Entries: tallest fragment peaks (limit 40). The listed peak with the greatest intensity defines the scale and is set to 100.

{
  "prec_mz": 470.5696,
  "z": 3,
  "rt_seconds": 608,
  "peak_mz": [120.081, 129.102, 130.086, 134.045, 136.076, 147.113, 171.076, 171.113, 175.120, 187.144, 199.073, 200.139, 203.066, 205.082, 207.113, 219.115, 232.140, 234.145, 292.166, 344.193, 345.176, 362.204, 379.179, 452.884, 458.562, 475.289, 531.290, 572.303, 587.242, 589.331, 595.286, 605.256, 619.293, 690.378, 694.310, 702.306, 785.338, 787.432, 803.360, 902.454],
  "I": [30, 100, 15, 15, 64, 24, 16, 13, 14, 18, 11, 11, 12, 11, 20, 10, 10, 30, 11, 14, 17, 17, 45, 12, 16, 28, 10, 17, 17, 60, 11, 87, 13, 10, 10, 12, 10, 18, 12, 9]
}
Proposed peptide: ESYKDPTNLQSK, 99%
Elemental formula: C60H96N16O23
Monoisotopic mass: 1408.6834 Da
Precursor mass error: +2.5 ppm
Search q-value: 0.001
Peptide ends: one end was not made by the enzyme
Order not shown by the fragments: E1-K4
Annotation:
mz,ion
129.102,y1-H2O
605.256,b5-H2O
136.076,imm Y
589.331,y5
234.145,y2
475.289,y4
147.113,y1
787.432,y7
345.176,y3-NH3
572.303,y5-NH3
362.204,y3
130.086,y1-NH3
344.193,y3-H2O
702.306,b6-H2O
803.360,b7-H2O
199.073,b2-H2O
292.166,internal-YK
690.378,y6
902.454,y8

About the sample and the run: Protease: trypsin. Fragmentation technique: HCD.